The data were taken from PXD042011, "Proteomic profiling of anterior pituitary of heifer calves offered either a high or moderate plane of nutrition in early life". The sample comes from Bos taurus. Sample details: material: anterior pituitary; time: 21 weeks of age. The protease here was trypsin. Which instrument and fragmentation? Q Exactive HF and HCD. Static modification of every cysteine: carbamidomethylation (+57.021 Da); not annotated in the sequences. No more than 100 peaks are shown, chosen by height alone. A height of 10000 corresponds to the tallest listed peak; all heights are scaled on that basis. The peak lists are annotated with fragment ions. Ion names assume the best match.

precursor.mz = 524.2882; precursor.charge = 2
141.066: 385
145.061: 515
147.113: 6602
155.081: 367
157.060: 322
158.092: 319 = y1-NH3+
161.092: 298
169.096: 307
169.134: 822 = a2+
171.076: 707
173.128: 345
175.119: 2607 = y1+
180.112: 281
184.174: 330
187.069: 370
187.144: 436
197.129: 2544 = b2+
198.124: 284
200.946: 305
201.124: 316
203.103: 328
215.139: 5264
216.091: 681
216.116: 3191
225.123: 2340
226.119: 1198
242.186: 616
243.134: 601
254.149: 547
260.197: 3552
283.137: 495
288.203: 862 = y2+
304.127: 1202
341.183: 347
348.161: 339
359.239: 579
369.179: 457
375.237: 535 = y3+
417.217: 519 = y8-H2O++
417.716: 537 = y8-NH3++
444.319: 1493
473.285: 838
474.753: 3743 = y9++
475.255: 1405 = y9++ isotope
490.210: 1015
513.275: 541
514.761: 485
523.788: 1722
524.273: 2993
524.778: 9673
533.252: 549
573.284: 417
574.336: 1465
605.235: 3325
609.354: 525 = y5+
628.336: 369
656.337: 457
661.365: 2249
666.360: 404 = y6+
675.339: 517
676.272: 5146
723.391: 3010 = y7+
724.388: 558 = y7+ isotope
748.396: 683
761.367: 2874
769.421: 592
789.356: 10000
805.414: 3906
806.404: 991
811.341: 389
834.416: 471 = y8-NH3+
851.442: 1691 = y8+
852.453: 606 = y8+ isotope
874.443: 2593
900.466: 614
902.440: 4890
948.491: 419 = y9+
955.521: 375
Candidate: VPQGGPHSLR (prob. 99%)
Chemical formula: C45H74N16O13 | Precursor error: -0.3 ppm | Intensity explained: 18% | From protein: Basement membrane-specific heparan sulfate proteoglycan core protein (HSPG2, A0AAA9TDR0) | Protein positions: 1690-1699 | Observed mass: 1046.562 Da | Cleavage: one end was not made by the enzyme